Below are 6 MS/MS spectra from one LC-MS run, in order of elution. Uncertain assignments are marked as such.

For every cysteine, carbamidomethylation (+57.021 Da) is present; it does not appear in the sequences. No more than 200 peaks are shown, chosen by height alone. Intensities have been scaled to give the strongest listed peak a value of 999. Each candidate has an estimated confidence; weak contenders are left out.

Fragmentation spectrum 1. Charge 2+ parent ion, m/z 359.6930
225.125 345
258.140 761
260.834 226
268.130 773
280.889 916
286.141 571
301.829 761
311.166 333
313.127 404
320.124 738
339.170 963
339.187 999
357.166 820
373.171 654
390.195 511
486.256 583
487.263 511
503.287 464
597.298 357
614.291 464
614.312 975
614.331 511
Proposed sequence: unidentified

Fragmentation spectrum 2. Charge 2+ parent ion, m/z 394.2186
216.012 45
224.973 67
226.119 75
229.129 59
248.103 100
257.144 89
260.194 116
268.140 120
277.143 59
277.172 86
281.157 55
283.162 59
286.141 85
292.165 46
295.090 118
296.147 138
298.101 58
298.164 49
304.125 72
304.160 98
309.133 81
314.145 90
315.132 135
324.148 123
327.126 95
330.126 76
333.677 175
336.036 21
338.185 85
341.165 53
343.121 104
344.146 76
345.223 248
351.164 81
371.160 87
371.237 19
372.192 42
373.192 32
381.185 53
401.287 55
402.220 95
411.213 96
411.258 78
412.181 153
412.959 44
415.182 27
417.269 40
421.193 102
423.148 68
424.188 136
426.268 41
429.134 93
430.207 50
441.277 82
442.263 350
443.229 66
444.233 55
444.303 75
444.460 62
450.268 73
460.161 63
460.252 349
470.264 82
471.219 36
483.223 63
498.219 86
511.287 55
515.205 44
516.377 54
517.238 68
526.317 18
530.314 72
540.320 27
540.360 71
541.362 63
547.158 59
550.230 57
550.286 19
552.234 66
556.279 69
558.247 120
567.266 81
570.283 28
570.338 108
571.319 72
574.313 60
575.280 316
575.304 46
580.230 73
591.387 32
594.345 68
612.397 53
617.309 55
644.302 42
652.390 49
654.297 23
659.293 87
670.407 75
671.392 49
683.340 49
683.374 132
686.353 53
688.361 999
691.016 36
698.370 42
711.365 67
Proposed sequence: VLDDVAR
Probability correct: 75%
Alternative assignments: another sequence or form [25%]
Ions assigned:
229.129  y2-NH3
286.141  internal DVA
344.146  internal LDD
345.223  y3
443.229  y4-NH3
460.252  y4
558.247  y5-NH3
575.280  y5
688.361  y6

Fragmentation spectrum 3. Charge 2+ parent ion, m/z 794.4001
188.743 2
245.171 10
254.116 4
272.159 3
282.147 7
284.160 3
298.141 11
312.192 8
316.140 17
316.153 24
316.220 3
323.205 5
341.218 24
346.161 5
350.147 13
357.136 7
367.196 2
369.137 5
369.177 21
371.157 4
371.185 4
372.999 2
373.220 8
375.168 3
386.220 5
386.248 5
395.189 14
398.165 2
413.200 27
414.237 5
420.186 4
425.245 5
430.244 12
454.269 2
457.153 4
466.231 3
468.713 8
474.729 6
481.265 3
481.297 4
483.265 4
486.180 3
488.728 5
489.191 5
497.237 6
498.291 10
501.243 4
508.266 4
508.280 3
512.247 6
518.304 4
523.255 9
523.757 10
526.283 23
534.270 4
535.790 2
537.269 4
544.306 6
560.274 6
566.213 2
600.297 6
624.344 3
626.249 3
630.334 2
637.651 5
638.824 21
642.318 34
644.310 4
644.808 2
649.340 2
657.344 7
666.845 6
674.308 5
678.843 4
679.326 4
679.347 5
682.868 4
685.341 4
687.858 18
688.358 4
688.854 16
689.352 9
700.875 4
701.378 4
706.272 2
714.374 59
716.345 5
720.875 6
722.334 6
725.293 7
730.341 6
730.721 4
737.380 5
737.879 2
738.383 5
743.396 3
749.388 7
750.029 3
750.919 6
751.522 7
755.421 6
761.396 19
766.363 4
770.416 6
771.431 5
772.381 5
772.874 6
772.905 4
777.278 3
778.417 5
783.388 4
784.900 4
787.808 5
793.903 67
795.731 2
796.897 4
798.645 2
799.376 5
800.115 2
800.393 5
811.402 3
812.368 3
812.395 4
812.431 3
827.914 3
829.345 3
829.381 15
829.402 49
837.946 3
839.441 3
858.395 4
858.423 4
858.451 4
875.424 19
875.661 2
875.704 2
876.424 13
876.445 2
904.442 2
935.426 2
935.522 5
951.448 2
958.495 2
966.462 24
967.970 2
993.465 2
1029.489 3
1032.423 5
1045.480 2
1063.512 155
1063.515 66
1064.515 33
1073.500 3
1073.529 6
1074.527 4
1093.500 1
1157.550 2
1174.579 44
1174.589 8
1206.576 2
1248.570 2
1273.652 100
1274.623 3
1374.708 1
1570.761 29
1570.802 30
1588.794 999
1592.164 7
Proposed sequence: DVTPIPHNGCRPPK
Probability correct: 80%
Alternative assignments: another sequence or form [20%]
Ions assigned:
298.141  b3-H2O
316.153  b3
323.205  y3-H2O
341.218  y3
395.189  b4-H2O
413.200  b4
466.231  b9²⁺
474.729  y8-NH3²⁺
498.291  a5
508.280  b5-H2O
523.255  y9-NH3²⁺
523.757  y9-NH3²⁺ 13C
526.283  b5
657.344  y5
678.843  y12-NH3²⁺
679.347  y12-NH3²⁺ 13C
714.374  y6
811.402  y7-NH3
1045.480  y9-NH3
1073.500  b10-H2O
Likely also present: GEIITDTSKPDGTPR (2+), giving y3 373.220, y4 430.244, y6 642.318, y7 770.416, y9 958.495

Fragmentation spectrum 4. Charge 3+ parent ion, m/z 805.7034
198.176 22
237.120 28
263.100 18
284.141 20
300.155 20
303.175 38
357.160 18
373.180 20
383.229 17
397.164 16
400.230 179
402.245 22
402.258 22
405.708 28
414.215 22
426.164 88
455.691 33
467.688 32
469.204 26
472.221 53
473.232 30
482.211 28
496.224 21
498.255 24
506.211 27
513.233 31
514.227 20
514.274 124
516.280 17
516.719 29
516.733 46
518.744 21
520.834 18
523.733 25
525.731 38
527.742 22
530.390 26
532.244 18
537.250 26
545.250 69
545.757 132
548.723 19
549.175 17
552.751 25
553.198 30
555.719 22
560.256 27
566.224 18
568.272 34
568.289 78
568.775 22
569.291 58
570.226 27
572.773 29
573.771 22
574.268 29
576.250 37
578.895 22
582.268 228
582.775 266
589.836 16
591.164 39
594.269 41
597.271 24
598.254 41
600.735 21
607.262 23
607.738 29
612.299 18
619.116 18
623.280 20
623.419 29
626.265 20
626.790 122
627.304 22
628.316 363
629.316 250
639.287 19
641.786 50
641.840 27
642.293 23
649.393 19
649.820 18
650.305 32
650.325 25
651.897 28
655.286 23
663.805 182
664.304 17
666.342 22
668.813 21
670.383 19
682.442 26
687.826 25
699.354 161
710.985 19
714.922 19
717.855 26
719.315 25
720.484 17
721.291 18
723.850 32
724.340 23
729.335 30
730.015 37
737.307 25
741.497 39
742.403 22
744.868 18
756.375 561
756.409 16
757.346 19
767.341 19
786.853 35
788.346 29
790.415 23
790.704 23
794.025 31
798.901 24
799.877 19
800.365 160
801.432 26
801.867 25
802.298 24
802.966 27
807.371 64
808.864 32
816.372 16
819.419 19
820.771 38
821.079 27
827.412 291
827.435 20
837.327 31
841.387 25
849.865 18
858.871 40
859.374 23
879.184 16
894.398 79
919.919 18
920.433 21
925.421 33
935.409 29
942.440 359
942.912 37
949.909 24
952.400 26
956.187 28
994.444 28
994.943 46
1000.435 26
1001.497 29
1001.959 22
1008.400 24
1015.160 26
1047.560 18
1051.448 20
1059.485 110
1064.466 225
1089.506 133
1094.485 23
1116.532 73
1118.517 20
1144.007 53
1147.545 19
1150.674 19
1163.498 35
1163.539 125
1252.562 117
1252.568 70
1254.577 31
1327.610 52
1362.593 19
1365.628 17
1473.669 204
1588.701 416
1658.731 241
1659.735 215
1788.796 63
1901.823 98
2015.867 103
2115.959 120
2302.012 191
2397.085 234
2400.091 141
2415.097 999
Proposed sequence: no peptide assigned

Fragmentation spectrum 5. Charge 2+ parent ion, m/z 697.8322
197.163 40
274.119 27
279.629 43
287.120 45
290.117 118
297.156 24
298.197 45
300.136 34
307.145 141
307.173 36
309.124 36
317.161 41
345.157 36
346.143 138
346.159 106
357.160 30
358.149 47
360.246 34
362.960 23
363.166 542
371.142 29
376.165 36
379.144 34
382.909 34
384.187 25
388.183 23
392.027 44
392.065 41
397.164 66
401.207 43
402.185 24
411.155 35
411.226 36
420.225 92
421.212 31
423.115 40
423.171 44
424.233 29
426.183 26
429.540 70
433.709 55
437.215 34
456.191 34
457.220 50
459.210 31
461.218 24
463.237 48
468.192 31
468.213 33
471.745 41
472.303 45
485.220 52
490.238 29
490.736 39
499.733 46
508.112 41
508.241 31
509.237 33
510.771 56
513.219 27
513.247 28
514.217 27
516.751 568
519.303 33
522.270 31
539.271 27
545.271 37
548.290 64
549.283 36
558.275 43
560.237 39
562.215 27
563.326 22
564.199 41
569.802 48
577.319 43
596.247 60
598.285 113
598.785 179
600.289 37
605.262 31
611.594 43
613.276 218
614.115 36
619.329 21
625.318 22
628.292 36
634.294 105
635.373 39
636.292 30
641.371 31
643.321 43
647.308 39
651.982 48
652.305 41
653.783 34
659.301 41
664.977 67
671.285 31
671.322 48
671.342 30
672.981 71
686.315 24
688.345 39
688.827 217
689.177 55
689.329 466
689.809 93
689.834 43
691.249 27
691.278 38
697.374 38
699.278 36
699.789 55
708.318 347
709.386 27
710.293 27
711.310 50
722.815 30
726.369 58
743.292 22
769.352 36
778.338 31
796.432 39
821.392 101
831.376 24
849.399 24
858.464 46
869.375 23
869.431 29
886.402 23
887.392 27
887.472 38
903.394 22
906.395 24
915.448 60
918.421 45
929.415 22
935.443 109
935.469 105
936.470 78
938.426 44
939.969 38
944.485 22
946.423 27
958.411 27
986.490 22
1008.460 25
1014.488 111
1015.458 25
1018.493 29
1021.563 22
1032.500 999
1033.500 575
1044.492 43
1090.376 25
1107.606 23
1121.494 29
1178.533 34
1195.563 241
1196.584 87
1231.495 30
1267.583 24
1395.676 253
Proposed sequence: no peptide assigned

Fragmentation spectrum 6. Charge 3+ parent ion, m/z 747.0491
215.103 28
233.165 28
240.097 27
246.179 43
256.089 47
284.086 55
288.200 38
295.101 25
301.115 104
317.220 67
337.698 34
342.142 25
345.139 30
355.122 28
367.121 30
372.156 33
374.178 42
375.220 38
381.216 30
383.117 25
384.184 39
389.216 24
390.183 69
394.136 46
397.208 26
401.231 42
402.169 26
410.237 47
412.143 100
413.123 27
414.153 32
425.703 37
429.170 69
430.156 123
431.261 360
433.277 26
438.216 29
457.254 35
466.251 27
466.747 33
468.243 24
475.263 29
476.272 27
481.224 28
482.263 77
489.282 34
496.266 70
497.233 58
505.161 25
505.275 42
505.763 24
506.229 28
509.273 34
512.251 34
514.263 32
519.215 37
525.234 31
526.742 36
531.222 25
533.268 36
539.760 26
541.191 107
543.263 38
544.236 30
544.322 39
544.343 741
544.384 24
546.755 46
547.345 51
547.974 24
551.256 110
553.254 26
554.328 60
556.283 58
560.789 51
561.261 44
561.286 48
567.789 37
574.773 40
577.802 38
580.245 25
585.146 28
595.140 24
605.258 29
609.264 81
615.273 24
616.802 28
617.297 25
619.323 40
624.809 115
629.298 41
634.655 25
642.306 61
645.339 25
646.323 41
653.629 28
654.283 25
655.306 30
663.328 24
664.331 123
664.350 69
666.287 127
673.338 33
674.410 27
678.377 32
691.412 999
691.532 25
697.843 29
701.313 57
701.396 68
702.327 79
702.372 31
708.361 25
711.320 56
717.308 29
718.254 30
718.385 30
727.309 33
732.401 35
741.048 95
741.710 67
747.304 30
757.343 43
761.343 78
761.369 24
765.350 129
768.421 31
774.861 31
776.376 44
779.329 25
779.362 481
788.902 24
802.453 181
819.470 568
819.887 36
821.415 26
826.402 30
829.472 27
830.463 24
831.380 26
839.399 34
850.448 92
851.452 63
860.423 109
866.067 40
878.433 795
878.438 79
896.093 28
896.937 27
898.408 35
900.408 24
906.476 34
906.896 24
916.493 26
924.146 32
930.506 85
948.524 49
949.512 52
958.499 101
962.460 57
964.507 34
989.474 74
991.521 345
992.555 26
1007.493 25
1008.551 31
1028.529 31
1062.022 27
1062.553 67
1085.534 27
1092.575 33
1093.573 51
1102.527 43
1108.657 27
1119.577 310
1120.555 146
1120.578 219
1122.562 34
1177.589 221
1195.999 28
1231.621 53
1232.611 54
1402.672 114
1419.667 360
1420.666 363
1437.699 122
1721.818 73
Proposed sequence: no peptide assigned

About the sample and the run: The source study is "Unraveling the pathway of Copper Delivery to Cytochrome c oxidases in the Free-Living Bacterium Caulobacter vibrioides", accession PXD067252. Derived from Caulobacter vibrioides NA1000. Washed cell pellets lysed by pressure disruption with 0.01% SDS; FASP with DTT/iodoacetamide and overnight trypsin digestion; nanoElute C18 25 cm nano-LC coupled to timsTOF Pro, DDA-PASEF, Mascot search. Conditions of this sample: strain: NA1000; material: whole cells. Peptides were produced with trypsin as the protease. Instrument used: timsTOF Pro.